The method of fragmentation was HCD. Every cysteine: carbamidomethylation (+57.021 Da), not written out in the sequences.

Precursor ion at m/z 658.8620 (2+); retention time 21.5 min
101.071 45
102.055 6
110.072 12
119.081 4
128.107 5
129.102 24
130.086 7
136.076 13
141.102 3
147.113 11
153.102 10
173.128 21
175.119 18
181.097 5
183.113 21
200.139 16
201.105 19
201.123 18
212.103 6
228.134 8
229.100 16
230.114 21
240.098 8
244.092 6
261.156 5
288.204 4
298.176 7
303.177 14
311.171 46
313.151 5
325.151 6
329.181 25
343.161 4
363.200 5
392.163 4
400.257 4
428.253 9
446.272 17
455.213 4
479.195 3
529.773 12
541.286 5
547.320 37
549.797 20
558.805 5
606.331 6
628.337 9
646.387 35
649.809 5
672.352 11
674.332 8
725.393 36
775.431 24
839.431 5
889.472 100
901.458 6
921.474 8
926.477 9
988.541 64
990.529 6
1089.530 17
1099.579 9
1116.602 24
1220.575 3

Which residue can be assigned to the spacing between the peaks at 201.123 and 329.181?
It works out to 128.058, which fits glutamine (Q) (residue mass 128.059).

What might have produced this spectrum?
{"VTQVNEVTGTLR": 0.99}

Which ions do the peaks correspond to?
101.071 Imm-Q; 102.055 Imm-E; 173.128 a2; 175.119 y1; 183.113 b2-H2O; 200.139 internal QV-CO; 201.123 b2; 212.103 internal TQ-H2O; 228.134 internal QV; 230.114 internal TQ; 244.092 internal NE; 288.204 y2; 311.171 b3-H2O; 325.151 internal VNE-H2O; 329.181 b3; 343.161 internal VNE; 400.257 a4; 428.253 b4; 446.272 y4; 547.320 y5; 549.797 y10-H2O^2+; 558.805 y10^2+; 646.387 y6; 775.431 y7; 889.472 y8; 988.541 y9; 1099.579 y10-NH3; 1116.602 y10

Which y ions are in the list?
y1, y2, y4, y5, y6, y7, y8, y9 and y10.

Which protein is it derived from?
Large ribosomal subunit protein mL49 (MRPL49, Q13405), residues 137 to 148.

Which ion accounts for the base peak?
The peak at m/z 889.472 is assigned to y8, which represents the last 8 residues (NEVTGTLR), charge 1+.